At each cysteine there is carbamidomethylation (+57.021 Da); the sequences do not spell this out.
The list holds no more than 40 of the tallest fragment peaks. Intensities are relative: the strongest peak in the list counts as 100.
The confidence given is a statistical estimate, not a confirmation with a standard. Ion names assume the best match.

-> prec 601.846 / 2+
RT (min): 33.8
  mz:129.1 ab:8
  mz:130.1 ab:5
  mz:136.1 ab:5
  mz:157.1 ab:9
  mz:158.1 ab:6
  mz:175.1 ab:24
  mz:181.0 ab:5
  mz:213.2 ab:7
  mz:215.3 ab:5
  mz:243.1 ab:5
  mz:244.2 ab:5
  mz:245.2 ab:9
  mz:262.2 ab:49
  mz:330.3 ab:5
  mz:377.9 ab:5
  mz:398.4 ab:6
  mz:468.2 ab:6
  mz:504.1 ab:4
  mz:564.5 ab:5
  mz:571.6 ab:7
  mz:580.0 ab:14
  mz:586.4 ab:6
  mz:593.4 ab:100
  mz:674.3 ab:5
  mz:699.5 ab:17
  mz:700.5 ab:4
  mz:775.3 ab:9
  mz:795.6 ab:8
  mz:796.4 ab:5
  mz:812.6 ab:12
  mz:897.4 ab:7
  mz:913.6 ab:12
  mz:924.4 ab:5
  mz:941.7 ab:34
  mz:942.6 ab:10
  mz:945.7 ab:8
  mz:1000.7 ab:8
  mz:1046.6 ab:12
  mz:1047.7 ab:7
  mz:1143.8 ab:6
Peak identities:
  175.1 y_1+ +R
  262.2 y_2+ +S
  674.3 y_6+
  775.3 y_7+ +T
  945.7 y_9+ +AV
  1046.6 y_10+ +T
  586.4 b_6+
  699.5 b_7+ +L
  812.6 b_8+ +L
  941.7 b_9+ +E
  157.1 y_1-H2O+
  244.2 y_2-H2O+
  245.2 y_2-NH3+
  795.6 b_8-NH3+
  129.1 a_1+
  913.6 a_9+
  1000.7 a_10+
  700.5 b_7+ iso1
  942.6 b_9+ iso1
  1047.7 y_10+ iso1
Interpretation: RTAVTGLLESR (prob. 0.99)
Taxon: Mycolicibacterium smegmatis; Stretches of unproven order: A3-V4

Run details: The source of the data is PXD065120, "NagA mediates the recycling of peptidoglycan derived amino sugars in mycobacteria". The sample analysed here came from Mycolicibacterium smegmatis. Sample details: material: whole cells; medium: Middlebrook 7H9; time: mid-exponential phase (OD600 0.8); genotype: wild type. Peptides were generated by digestion with trypsin. Source instrument: Orbitrap Fusion. Fragments were measured at unit resolution, so match them within 0.5 m/z.